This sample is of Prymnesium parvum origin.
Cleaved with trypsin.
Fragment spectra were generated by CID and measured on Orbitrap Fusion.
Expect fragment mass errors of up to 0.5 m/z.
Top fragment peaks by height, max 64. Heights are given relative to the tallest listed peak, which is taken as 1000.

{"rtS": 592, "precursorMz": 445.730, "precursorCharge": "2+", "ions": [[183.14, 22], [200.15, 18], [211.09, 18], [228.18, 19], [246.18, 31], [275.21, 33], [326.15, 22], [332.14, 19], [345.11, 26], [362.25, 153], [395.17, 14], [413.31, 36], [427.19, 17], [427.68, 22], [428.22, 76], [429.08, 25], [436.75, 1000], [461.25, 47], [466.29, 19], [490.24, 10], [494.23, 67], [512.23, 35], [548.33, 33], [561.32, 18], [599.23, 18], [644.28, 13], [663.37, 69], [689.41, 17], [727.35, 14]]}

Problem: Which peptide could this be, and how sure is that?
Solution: QVDSVSGAK
Probability: 99%

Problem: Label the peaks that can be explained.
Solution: y3 at 275.21 | b3-NH3 at 326.15 | y4-NH3 at 345.11 | y4 at 362.25 | b4-NH3 at 413.31 | prec-H2O 2+ at 436.75 | y5 at 461.25 | b5-NH3 at 512.23 | y6 at 548.33 | y7 at 663.37